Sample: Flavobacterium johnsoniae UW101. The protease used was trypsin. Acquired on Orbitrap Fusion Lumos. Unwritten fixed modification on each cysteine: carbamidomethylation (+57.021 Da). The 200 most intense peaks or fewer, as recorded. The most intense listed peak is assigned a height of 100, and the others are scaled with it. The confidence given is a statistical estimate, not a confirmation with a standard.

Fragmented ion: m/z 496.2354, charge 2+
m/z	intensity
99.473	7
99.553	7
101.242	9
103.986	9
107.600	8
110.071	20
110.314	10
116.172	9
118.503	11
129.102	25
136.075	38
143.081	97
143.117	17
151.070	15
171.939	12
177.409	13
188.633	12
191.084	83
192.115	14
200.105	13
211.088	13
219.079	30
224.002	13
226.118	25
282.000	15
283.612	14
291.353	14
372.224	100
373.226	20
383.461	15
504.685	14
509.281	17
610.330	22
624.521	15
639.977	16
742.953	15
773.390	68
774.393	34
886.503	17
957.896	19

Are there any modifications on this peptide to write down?
Negative.

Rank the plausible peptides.
SMYTHPQK
Confidence: very high

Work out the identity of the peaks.
372.224 y3; 191.084 a2; 773.390 y6; 136.075 imm(Y); 774.393 y6 13C; 219.079 b2; 129.102 y1-H2O; 226.118 int(PQ); 610.330 y5; 110.071 imm(H); 373.226 y3 13C; 509.281 y4

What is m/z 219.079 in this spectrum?
m/z 219.079 is identified as b2, representing the first 2 residues (SM), charge 1+.

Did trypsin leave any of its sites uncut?
No, none.

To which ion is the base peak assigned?
At m/z 372.224: y3, corresponding to the last 3 residues (PQK), charge 1+.

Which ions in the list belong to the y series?
y3, y4, y5 and y6.